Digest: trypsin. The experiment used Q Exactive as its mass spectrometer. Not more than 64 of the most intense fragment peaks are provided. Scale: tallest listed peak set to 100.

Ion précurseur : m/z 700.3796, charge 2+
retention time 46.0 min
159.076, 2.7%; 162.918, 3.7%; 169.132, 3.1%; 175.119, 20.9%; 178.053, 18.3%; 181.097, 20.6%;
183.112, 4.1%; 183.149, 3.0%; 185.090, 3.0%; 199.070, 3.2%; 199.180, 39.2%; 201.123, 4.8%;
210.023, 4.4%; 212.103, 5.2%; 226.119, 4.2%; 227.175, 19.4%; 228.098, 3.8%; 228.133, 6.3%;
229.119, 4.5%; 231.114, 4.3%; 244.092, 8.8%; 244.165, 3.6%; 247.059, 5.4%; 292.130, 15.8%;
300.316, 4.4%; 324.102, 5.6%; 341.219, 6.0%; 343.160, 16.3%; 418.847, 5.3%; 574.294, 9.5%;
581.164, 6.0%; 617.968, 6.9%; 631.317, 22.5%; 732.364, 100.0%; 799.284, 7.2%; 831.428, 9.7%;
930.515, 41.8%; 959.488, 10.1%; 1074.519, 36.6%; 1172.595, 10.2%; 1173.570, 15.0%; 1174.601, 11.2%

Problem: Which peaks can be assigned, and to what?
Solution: 159.076 (int TG) | 175.119 (y1) | 183.112 (int VT-H2O) | 199.180 (a2) | 201.123 (int VT) | 227.175 (b2) | 228.133 (int QV) | 244.092 (int DQ) | 343.160 (int VDQ) | 574.294 (y6) | 631.317 (y7) | 732.364 (y8) | 831.428 (y9) | 959.488 (y10) | 1074.519 (y11) | 1173.570 (y12)

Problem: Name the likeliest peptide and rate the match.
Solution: {"ILVDQVTGPTGGSR": 0.99}

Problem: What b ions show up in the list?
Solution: b2.